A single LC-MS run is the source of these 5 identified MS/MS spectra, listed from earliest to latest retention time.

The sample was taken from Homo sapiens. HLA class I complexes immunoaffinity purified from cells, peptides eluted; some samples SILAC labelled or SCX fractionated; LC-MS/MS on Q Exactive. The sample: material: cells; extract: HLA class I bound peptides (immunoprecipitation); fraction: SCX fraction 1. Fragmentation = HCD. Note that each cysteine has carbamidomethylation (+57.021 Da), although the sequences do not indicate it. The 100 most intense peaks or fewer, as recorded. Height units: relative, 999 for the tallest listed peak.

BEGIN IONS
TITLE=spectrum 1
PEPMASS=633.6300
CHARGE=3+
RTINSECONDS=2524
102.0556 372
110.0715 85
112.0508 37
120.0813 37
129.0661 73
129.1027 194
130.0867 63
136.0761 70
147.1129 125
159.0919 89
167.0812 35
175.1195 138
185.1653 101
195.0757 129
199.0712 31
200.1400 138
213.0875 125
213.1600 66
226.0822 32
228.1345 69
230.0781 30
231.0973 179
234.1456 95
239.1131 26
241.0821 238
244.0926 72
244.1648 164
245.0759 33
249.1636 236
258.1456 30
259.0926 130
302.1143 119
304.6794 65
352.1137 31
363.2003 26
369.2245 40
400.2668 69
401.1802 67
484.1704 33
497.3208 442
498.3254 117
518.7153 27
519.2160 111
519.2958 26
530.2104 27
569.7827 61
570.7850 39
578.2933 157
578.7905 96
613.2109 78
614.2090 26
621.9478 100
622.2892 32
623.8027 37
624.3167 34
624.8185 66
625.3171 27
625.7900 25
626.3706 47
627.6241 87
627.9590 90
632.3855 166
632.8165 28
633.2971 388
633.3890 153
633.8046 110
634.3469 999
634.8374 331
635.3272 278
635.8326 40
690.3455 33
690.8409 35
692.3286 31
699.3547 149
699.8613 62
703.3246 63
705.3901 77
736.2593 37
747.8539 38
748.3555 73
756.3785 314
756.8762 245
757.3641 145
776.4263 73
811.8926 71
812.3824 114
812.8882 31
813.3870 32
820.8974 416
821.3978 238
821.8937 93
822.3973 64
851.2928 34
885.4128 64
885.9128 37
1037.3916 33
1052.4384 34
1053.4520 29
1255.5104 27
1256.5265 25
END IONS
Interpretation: EEENEIREDEEPPRK (confident)
Molecular formula: C77H123N23O33 | Species: Homo sapiens
Assigned peaks: 147.1129 y1 +K, 400.2668 y3 +PR, 497.3208 y4 +P, 249.1636 y4^2+, 578.2933 y9^2+, 699.3547 y11^2+ +EI, 756.3785 y12^2+ +N, 820.8974 y13^2+ +E, 885.4128 y14^2+ +E, 259.0926 b2 +EE, 129.1027 y1-H2O, 130.0867 y1-NH3, 304.6794 y5-H2O^2+, 569.7827 y9-NH3^2+, 690.3455 y11-H2O^2+, 690.8409 y11-NH3^2+, 811.8926 y13-H2O^2+, 812.3824 y13-NH3^2+, 241.0821 b2-H2O, 484.1704 b4-H2O, 613.2109 b5-H2O, 1255.5104 b10-H2O, 102.0556 a1, 231.0973 a2, 627.6241 prec-H2O^3+, 226.0822 internal EN-H2O, 244.0926 internal EN, 245.0759 internal ED, 401.1802 internal RED, 498.3254 y4 13C, 578.7905 y9^2+ 13C, 614.2090 b5-H2O 13C, 627.9590 prec-H2O^3+ 13C, 699.8613 y11^2+ 13C, 756.8762 y12^2+ 13C, 812.8882 y13-NH3^2+ 13C, 813.3870 y13-NH3^2+ 13C2, 821.3978 y13^2+ 13C, 821.8937 y13^2+ 13C2, 822.3973 y13^2+ 13C3, 885.9128 y14^2+ 13C

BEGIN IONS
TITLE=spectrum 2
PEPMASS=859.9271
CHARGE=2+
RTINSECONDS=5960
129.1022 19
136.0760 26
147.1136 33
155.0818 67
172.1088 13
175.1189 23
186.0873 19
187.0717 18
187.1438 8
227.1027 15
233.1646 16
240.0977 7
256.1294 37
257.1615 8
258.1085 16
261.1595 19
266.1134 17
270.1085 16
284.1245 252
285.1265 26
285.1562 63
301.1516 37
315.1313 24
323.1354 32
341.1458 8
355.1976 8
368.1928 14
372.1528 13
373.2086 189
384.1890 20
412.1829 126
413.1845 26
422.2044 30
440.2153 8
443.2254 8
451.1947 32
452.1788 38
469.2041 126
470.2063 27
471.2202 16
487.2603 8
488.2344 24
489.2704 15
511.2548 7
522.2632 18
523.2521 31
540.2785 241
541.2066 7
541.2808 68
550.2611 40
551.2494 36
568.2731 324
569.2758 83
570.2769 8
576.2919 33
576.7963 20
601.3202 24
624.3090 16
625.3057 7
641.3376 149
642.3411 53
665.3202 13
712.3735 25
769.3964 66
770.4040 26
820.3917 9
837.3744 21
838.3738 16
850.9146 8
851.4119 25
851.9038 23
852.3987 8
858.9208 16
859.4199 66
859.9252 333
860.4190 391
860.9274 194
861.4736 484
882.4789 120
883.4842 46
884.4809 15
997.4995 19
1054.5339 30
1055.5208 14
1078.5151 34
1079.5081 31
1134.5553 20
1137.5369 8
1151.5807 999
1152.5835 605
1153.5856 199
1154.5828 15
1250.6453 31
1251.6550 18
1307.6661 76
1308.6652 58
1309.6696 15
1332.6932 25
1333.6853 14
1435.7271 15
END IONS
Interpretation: PGEQGVPGDLGAPGPSGAR (confident)
Molecular formula: C72H115N23O26 | Species: Homo sapiens
Assigned peaks: 175.1189 y1 +R, 487.2603 y5, 641.3376 y7 +PG, 712.3735 y8 +A, 769.3964 y9 +G, 882.4789 y10 +L, 997.4995 y11 +D, 1054.5339 y12 +G, 1151.5807 y13 +P, 576.2919 y13^2+, 1250.6453 y14 +V, 1307.6661 y15 +G, 1435.7271 y16 +Q, 155.0818 b2 +PG, 284.1245 b3 +E, 412.1829 b4 +Q, 469.2041 b5 +G, 568.2731 b6 +V, 665.3202 b7 +P, 837.3744 b9 +GD, 1078.5151 b12 +LGA, 624.3090 y7-NH3, 1134.5553 y13-NH3, 266.1134 b3-H2O, 451.1947 b5-H2O, 452.1788 b5-NH3, 550.2611 b6-H2O, 551.2494 b6-NH3, 256.1294 a3, 384.1890 a4, 540.2785 a6, 850.9146 prec-H2O^2+, 851.4119 prec-NH3^2+, 859.9252 prec^2+, 186.0873 internal QG, 187.0717 internal GE, 240.0977 internal EQ-H2O, 258.1085 internal EQ, 270.1085 internal PGD, 285.1562 internal QGV, 315.1313 internal GEQ, 372.1528 internal GEQG, 440.2153 internal PGDLG, 511.2548 internal PGDLGA, 285.1265 b3 13C, 413.1845 b4 13C, 470.2063 b5 13C, 541.2808 a6 13C, 569.2758 b6 13C, 570.2769 b6 13C2, 576.7963 y13^2+ 13C, 642.3411 y7 13C, 770.4040 y9 13C, 838.3738 b9 13C, 860.4190 prec^2+ 13C, 860.9274 prec^2+ 13C2, 883.4842 y10 13C, 884.4809 y10 13C2, 1152.5835 y13 13C, 1153.5856 y13 13C2, 1154.5828 y13 13C3, 1251.6550 y14 13C, 1308.6652 y15 13C, 1309.6696 y15 13C2

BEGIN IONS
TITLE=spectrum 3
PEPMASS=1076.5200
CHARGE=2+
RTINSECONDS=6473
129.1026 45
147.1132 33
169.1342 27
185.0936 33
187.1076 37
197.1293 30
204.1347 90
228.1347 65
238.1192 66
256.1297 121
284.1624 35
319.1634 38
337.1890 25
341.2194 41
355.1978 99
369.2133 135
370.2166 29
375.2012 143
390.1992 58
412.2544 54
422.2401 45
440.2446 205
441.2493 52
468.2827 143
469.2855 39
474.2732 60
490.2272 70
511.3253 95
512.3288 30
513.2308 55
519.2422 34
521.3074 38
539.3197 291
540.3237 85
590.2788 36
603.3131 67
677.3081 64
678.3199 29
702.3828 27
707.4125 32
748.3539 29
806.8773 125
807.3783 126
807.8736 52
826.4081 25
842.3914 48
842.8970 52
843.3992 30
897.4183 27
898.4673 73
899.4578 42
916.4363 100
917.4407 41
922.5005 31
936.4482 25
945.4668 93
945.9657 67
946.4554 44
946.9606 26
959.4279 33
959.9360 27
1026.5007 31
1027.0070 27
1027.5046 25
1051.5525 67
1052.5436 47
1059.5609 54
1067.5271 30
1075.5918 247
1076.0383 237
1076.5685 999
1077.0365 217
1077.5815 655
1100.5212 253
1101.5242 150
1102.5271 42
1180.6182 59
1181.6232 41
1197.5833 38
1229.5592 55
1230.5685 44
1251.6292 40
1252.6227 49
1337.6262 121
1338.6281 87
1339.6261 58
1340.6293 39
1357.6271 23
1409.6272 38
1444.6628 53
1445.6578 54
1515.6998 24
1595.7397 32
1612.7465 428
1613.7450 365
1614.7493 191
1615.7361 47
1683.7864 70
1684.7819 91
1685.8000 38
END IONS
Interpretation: VPSALAPASQEPSPAASAEADGK at M+1 (probable)
Molecular formula: C91H147N25O35 | Species: Homo sapiens
Assigned peaks: 147.1132 y1 +K, 204.1347 y2 +G, 319.1634 y3 +D, 390.1992 y4 +A, 519.2422 y5 +E, 590.2788 y6 +A, 677.3081 y7 +S, 748.3539 y8 +A, 916.4363 y10 +PA, 1100.5212 y12 +PS, 1229.5592 y13 +E, 1357.6271 y14 +Q, 1444.6628 y15 +S, 1515.6998 y16 +A, 1612.7465 y17 +P, 806.8773 y17^2+, 1683.7864 y18 +A, 842.3914 y18^2+, 1026.5007 y22^2+, 197.1293 b2 +VP, 284.1624 b3 +S, 355.1978 b4 +A, 468.2827 b5 +L, 539.3197 b6 +A, 707.4125 b8 +PA, 922.5005 b10 +SQ, 1051.5525 b11 +E, 129.1026 y1-H2O, 187.1076 y2-NH3, 1595.7397 y17-NH3, 337.1890 b4-H2O, 521.3074 b6-H2O, 169.1342 a2, 511.3253 a6, 1067.5271 prec-NH3^2+, 1076.0383 prec^2+, 185.0936 internal PS, 238.1192 internal PSA-H2O, 256.1297 internal PSA, 369.2133 internal PSAL, 513.2308 internal PASQE, 370.2166 internal PSAL 13C, 469.2855 b5 13C, 512.3288 a6 13C, 540.3237 b6 13C, 807.3783 y17^2+ 13C, 807.8736 y17^2+ 13C2, 842.8970 y18^2+ 13C, 843.3992 y18^2+ 13C2, 917.4407 y10 13C, 1027.0070 y22^2+ 13C, 1027.5046 y22^2+ 13C2, 1101.5242 y12 13C, 1102.5271 y12 13C2, 1230.5685 y13 13C, 1445.6578 y15 13C, 1613.7450 y17 13C, 1614.7493 y17 13C2, 1684.7819 y18 13C

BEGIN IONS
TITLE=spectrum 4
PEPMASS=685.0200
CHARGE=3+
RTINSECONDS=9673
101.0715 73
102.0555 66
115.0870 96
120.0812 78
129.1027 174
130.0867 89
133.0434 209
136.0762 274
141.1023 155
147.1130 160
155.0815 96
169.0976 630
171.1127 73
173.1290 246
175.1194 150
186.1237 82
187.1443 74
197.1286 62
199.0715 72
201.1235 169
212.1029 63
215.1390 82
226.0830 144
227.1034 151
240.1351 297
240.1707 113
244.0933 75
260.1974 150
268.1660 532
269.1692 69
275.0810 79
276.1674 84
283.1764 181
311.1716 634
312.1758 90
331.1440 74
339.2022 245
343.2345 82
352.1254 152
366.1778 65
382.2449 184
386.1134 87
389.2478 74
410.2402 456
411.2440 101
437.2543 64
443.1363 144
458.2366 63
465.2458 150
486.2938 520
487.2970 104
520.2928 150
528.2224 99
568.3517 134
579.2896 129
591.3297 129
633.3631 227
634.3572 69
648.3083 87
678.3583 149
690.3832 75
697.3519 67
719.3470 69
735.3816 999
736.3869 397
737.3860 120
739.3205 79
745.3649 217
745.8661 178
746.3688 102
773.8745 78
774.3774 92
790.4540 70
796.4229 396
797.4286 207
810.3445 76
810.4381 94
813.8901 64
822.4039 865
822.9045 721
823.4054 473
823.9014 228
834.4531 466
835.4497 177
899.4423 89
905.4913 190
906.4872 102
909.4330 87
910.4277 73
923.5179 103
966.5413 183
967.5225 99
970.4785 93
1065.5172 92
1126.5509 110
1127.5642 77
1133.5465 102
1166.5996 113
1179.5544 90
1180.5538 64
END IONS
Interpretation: AAPAVPGPGGVNCAVGSAMLTR (probable)
Molecular formula: C86H145N27O27S2 | Species: Homo sapiens
Assigned peaks: 175.1194 y1 +R, 276.1674 y2 +T, 389.2478 y3 +L, 520.2928 y4 +M, 591.3297 y5 +A, 678.3583 y6 +S, 735.3816 y7 +G, 834.4531 y8 +V, 905.4913 y9 +A, 1065.5172 y10 +C, 1179.5544 y11 +N, 745.3649 y15^2+, 773.8745 y16^2+ +G, 822.4039 y17^2+ +P, 240.1351 b3 +AAP, 311.1716 b4 +A, 410.2402 b5 +V, 186.1237 y3-H2O^2+, 813.8901 y17-NH3^2+, 115.0870 a2, 283.1764 a4, 382.2449 a5, 212.1029 internal GPG, 268.1660 internal PAV, 331.1440 internal CAV, 339.2022 internal APAV, 366.1778 internal PGPGG, 465.2458 internal PGPGGV, 133.0434 Imm-C(cam), 269.1692 internal PAV 13C, 312.1758 b4 13C, 411.2440 b5 13C, 736.3869 y7 13C, 737.3860 y7 13C2, 745.8661 y15^2+ 13C, 746.3688 y15^2+ 13C2, 774.3774 y16^2+ 13C, 822.9045 y17^2+ 13C, 823.4054 y17^2+ 13C2, 823.9014 y17^2+ 13C3, 835.4497 y8 13C, 906.4872 y9 13C, 1180.5538 y11 13C

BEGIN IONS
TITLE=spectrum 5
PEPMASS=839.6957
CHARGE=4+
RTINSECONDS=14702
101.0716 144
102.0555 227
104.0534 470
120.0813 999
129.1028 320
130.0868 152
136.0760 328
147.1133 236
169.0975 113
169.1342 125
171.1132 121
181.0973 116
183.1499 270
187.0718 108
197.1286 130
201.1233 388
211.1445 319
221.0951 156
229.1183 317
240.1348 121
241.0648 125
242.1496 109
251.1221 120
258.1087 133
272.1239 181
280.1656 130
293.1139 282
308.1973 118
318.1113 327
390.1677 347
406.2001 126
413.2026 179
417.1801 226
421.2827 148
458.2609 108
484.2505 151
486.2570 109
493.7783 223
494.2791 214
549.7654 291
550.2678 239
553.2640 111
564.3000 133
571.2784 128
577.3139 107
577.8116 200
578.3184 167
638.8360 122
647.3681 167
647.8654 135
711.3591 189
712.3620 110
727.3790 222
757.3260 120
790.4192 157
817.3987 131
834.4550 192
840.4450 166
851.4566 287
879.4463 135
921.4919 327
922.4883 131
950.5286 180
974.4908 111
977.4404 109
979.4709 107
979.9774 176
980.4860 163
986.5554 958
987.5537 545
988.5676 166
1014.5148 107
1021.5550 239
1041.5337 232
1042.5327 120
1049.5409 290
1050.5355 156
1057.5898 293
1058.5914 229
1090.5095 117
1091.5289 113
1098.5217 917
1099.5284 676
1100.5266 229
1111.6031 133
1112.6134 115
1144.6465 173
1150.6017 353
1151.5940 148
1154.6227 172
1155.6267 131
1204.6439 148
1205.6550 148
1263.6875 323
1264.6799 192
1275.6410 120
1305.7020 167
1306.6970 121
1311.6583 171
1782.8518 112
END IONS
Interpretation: PAAPSFGVLSNLPLPIPTVDASIPTSQNGFGYK (probable)
Molecular formula: C155H239N37O46 | Species: Homo sapiens
Assigned peaks: 147.1133 y1 +K, 1098.5217 y10, 549.7654 y10^2+, 169.0975 b2 +PA, 240.1348 b3 +A, 727.3790 b8, 1041.5337 b11 +LSN, 1154.6227 b12 +L, 129.1028 y1-H2O, 130.0868 y1-NH3, 308.1973 internal PLP, 413.2026 internal PTVD, 421.2827 internal LPLP, 101.0716 Imm-Q, 120.0813 Imm-F, 136.0760 Imm-Y, 550.2678 y10^2+ 13C, 1042.5327 b11 13C, 1099.5284 y10 13C, 1100.5266 y10 13C2, 1155.6267 b12 13C